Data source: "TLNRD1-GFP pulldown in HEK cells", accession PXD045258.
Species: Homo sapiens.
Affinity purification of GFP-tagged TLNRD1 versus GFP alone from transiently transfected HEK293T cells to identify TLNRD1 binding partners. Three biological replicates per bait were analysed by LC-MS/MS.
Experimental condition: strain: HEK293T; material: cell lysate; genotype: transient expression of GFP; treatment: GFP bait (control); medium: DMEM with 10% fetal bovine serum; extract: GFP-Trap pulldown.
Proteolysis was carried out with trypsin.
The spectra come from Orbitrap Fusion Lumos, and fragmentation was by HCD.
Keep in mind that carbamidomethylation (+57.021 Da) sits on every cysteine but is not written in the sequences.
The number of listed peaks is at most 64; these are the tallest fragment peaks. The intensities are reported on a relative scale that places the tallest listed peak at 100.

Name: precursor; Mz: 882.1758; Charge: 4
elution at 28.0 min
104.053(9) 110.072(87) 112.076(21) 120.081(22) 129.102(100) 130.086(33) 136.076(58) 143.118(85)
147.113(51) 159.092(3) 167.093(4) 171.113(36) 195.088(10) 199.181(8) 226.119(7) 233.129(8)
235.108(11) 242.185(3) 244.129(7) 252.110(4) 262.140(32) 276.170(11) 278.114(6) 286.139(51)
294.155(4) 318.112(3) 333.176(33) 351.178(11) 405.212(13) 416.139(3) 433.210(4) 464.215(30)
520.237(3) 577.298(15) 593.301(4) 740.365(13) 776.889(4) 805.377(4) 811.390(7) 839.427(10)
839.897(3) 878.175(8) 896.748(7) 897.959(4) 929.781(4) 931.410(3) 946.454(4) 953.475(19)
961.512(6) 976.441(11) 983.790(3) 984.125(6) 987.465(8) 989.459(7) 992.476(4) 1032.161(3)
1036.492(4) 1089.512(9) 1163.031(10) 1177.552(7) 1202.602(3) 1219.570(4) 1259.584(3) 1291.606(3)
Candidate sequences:
#1 GIDFKEDGNILGHK[Formyl]LEYNYNSHNVYIMADK, very likely, 85%
#2 anything else, long shot, 15%
Modified residues: formylation on K14
Calculated mass: 3524.6671 Da
Mass error: +2.0 ppm
Matched intensity: 86%
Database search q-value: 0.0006
Protein: Green fluorescent protein (GFP, P42212)
Position in protein: 127-156
Protein's organism: Aequorea victoria
Precursor neutral mass: 3524.674 Da
Fragment assignments: 104.053 [imm(M)], 110.072 [imm(H)], 120.081 [imm(F)], 129.102 [y1-H2O], 130.086 [y1-NH3], 136.076 [imm(Y)], 143.118 [a2], 147.113 [y1], 167.093 [y3²⁺], 171.113 [b2], 195.088 [internal-GH], 244.129 [y2-H2O], 252.110 [internal-HN], 262.140 [y2], 276.170 [internal-FK], 278.114 [internal-YN], 286.139 [b3], 294.155 [internal-HK[Formyl]], 318.112 [internal-MAD], 333.176 [y3], 351.178 [internal-GHK[Formyl]], 405.212 [a4], 416.139 [internal-EDGN], 433.210 [b4], 464.215 [y4], 520.237 [internal-DFKE], 577.298 [y5], 593.301 [b11-NH3²⁺], 740.365 [y6], 776.889 [b14²⁺], 805.377 [b7], 839.427 [y7], 897.959 [b16²⁺], 953.475 [y8], 976.441 [b9], 983.790 [b25³⁺], 984.125 [b25³⁺ M+1], 987.465 [y16²⁺], 1036.492 [b18²⁺], 1089.512 [b10], 1177.552 [y10], 1202.602 [b11], 1291.606 [y11]